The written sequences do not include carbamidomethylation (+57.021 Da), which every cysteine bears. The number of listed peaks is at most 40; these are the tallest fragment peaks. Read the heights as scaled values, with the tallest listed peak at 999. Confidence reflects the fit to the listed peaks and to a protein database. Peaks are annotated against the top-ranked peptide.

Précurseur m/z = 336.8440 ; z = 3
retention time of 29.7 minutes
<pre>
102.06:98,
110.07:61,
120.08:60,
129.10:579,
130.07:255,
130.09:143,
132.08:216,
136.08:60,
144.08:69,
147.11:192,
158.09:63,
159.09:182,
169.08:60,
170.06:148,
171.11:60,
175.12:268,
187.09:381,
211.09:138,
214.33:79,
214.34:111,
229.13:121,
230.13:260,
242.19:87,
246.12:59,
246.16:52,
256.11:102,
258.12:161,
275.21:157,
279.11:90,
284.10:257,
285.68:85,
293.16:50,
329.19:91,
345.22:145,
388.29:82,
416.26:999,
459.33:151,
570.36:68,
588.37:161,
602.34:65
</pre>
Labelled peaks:
m/z 147.11: y1 +K
m/z 275.21: y2 +K
m/z 388.29: y3 +L
m/z 459.33: y4 +A
m/z 588.37: y5 +E
m/z 129.10: y1-H2O
m/z 130.09: y1-NH3
m/z 570.36: y5-H2O
m/z 285.68: y5-H2O²⁺
m/z 102.06: E immonium
m/z 159.09: W immonium
Ranking:
  M[+15.9949]SWEALKK (prob. 99%)
Calculated monoisotopic mass: 1007.5110 Da; Error: -0.8 ppm; Matched intensity: 29%; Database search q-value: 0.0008; Residues the ladder does not order: M1-W3

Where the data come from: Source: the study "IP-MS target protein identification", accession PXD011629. Sample conditions: material: SDS-PAGE gel band of immunoprecipitate; treatment: immunoprecipitation with monoclonal antibody; extract: antibody pull-down, in-gel digest. Protease used: trypsin. Fragmentation was carried out by HCD.